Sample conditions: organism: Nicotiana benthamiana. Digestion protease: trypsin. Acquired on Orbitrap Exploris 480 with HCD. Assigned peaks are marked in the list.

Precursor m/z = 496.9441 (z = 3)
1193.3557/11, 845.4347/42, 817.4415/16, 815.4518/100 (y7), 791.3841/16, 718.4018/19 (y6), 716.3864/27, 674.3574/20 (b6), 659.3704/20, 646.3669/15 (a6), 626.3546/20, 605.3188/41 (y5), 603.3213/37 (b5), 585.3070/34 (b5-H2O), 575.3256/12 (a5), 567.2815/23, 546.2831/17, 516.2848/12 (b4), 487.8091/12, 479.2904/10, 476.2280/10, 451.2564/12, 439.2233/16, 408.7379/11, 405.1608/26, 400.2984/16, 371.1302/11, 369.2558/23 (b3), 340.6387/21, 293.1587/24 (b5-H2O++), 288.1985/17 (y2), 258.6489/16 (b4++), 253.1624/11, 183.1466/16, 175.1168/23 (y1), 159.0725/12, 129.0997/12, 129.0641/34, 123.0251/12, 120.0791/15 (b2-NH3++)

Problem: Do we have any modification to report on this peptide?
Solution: Yes, record oxidation on M4.

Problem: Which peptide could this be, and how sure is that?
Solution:
1) RVIM[+15.9949]SAPLSTELR (0.99)

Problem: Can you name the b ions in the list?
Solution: b3, b4, b5 and b6.

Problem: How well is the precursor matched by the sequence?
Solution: From the calculated m/z, 496.9449, an error of -1.7 ppm follows.

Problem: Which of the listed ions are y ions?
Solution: y1, y2, y5, y6 and y7.

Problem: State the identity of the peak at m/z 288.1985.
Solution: Ion: y2. m/z: 288.1985. Corresponds to the last 2 residues (LR), charge 1+.